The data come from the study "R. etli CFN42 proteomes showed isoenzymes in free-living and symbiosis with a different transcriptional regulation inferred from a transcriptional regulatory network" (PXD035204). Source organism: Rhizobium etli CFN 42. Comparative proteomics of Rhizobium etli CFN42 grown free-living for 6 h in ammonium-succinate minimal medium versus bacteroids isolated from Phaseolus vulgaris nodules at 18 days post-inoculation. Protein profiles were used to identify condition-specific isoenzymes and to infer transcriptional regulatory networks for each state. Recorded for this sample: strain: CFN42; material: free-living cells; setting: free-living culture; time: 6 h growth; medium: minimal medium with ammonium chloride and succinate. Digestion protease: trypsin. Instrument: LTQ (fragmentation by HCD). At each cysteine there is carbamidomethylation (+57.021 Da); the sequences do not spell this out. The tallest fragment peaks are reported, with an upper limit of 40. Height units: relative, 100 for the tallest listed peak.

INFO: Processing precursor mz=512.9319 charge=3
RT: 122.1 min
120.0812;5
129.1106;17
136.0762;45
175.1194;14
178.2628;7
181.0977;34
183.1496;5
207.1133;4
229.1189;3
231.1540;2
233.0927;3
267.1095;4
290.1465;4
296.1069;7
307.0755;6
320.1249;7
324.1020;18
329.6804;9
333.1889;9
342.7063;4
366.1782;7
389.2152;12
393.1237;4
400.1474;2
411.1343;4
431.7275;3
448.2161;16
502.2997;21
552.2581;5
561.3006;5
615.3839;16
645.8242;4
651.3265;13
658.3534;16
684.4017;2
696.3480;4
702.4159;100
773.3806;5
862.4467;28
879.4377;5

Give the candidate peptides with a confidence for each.
EHVWVIDPIDGTR
Match probability: 0.99
Other contenders: none

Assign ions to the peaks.
175.1194 is y1 | 333.1889 is y3 | 448.2161 is y4 | 561.3006 is y5 | 658.3534 is y6 | 329.6804 is y6²⁺ | 773.3806 is y7 | 267.1095 is b2 | 366.1782 is b3 | 552.2581 is b4 | 651.3265 is b5 | 879.4377 is b7

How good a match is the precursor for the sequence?
Referenced to the computed m/z of 512.9317, the error is +0.4 ppm.

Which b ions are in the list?
b2, b3, b4, b5 and b7.

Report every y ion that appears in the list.
y1, y3, y4, y5, y6 and y7.

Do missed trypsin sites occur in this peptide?
Missed sites: 0.